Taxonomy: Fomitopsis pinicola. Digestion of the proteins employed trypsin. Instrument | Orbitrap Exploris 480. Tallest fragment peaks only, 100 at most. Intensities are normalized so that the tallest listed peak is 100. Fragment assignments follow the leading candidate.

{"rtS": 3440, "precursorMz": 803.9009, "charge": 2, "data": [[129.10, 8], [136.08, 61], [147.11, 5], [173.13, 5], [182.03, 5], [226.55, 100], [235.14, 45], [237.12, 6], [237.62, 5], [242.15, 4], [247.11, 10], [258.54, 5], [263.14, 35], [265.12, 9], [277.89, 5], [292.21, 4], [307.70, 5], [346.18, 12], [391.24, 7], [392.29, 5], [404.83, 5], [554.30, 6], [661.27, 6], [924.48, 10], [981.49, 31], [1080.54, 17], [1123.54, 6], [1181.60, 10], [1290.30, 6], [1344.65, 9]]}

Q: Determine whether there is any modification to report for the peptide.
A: Negative.

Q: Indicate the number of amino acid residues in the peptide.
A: It has 14 residues.

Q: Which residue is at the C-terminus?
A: Lysine (K).

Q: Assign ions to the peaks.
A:
| m/z | ion |
|---|---|
| 136.08 | Imm-Y |
| 235.14 | a2 |
| 263.14 | b2 |
| 981.49 | y9 |
| 1080.54 | y10 |
| 247.11 | int YT-H2O |
| 924.48 | y8 |
| 1181.60 | y11 |
| 1344.65 | y12 |
| 265.12 | int YT |
| 129.10 | y1-H2O |
| 391.24 | y3 |
| 554.30 | y4 |
| 237.12 | int YT-CO |
| 147.11 | y1 |

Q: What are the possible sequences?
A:
1. YVYTVGGNQAYMIK | 99%

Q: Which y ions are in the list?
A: y1, y3, y4, y8, y9, y10, y11 and y12.

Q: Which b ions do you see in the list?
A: b2.